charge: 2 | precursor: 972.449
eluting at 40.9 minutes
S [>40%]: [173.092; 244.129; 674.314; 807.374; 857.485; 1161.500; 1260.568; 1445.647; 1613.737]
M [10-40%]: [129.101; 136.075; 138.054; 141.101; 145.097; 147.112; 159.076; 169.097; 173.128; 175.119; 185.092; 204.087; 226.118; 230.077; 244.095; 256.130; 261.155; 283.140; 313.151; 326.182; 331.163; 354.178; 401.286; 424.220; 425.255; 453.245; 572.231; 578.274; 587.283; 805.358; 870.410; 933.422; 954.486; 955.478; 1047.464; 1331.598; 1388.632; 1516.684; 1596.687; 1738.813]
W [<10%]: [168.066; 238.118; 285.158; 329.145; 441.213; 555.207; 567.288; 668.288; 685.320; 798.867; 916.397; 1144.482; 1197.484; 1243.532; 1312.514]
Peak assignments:
147.112	y(1) +K
261.155	y(2) +N
424.220	y(3) +Y
587.283	y(4) +Y
674.314	y(5) +S
805.358	y(6) +M
933.422	y(7) +Q
1047.464	y(8) +N
1161.500	y(9) +N
1260.568	y(10) +V
1331.598	y(11) +A
1388.632	y(12) +G
1445.647	y(13) +G
1516.684	y(14) +A
1613.737	y(15) +P
807.374	y(15)(2+)
173.092	b(2) +TA
244.129	b(3) +A
331.163	b(4) +S
129.101	y(1)-H2O
1144.482	y(9)-NH3
1243.532	y(10)-NH3
798.867	y(15)-NH3(2+)
226.118	b(3)-H2O
313.151	b(4)-H2O
145.097	a(2)
141.101	internal-PA-CO
159.076	internal-AS
169.097	internal-PA
185.092	internal-SP
238.118	internal-ASP-H2O
256.130	internal-ASP
283.140	internal-PAGG
285.158	internal-AVN
354.178	internal-PAGGA
453.245	internal-PAGGAV
136.075	imm Y
Peptide call: TAASPAGGAVNNQMSYYNK
Reliability: 99%
Calculated mass: 1942.8843 Da
Matched intensity: 68%
Protein match: mRNA export protein (TGME49_272350, A0A125YTD6)
Location: 8-26
Residues the ladder does not order: T1-A2

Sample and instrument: Species of origin: Toxoplasma gondii ME49. Recorded for this sample: strain: ME49; extract: in-gel tryptic digest. The proteins were cleaved with trypsin. Instrument: Orbitrap Eclipse.